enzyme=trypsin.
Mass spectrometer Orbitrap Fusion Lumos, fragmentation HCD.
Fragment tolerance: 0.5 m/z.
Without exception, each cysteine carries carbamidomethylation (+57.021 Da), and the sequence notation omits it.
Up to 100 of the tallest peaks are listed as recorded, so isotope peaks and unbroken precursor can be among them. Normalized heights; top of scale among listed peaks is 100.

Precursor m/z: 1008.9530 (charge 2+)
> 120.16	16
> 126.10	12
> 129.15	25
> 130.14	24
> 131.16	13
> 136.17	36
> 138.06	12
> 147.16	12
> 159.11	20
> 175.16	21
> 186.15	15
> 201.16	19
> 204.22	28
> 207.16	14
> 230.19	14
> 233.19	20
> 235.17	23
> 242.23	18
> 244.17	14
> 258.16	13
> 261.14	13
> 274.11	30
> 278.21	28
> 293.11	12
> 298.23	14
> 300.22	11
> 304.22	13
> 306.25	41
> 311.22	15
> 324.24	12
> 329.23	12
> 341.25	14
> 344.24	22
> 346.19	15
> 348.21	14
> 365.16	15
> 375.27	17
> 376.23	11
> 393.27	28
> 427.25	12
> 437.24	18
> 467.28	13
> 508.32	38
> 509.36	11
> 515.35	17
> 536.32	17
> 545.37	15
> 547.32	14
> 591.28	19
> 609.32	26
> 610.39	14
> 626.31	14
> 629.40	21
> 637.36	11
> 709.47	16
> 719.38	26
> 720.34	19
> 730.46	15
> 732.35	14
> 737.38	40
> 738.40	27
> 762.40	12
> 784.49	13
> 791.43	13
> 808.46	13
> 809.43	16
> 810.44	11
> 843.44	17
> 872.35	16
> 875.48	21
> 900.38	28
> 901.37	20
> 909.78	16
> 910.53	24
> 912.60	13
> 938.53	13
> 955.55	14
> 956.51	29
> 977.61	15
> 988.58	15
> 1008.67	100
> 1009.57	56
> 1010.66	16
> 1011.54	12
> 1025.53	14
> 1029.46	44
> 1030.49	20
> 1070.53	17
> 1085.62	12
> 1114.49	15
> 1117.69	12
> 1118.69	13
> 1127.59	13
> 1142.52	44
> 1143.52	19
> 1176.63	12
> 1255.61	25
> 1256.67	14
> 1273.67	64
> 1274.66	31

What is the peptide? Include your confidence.
AYASTSYPGYFASNAFDGK
Confidence: 99%

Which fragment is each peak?
y12 at 1273.67, b3 at 306.25, imm(Y) at 136.17, y12 isotope at 1274.66, y9 at 956.51, y2 at 204.22, b4 at 393.27, a3 at 278.21, y1-H2O at 129.15, b2 at 235.17, b4-H2O at 375.27, y8 at 809.43, imm(F) at 120.16, y2-H2O at 186.15, a4 at 365.16, a2 at 207.16, y8-H2O at 791.43, y9-H2O at 938.53, y11 at 1176.63, y14^2+ at 762.40, y1 at 147.16, y12^2+ at 637.36